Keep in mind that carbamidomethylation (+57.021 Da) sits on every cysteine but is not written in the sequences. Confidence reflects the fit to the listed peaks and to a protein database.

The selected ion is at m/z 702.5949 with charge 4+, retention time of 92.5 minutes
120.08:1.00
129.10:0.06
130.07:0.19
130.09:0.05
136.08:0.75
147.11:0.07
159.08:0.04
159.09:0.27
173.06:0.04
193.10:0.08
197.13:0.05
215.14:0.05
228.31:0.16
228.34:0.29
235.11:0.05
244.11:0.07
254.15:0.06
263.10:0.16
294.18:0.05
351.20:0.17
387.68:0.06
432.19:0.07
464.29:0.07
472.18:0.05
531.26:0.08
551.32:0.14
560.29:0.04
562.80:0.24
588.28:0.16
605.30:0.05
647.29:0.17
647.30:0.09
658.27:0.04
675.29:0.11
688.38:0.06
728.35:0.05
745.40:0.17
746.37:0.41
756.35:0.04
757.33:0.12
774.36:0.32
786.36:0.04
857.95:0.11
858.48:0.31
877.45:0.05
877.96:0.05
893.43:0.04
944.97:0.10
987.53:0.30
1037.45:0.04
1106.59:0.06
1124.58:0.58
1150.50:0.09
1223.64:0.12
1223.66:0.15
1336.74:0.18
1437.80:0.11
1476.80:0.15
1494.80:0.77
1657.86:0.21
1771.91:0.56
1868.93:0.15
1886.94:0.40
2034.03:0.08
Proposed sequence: VPYGNGWFDGGYGTLVHEIGHSLGFK
Probability: 99%
Modified residues: none
Formula: C132H183N33O36
Monoisotopic mass: 2806.3503 Da
Precursor error: +0.1 ppm
Matched intensity: 80%
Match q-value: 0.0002
Protein: Serralysin (NCTC10529_01671, A0AAX2J4U5)
Protein positions: 682-707
Taxon: Kingella kingae
Labelled peaks:
120.08 F immonium
129.10 y1-H2O
130.09 y1-NH3
136.08 Y immonium
147.11 y1
159.08 int GT
159.09 W immonium
173.06 int DG
197.13 b2
215.14 int TL
235.11 int FD-CO
263.10 int FD
294.18 y2
351.20 y3
432.19 int PYGN
464.29 y4
531.26 b5
551.32 y5
560.29 a6
562.80 y10²⁺
588.28 b6
675.29 int PYGNGW
688.38 y6
745.40 y7
756.35 b7-H2O
757.33 b7-NH3
774.36 b7
857.95 y16²⁺
858.48 y8
877.45 y17-H2O²⁺
987.53 y9
1106.59 y10-H2O
1124.58 y10
1150.50 b11
1223.66 y11
1336.74 y12
1437.80 y13
1476.80 y14-H2O
1494.80 y14
1657.86 y15
1771.91 y17
1868.93 y18-H2O
1886.94 y18
2034.03 y19

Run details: Sample: Kingella kingae PYKK081. The sample: strain: KK03; genotype: wild type; material: purified type IV pili; medium: chocolate agar. Proteins were proteolysed with trypsin. Instrument used: Orbitrap Exploris 480.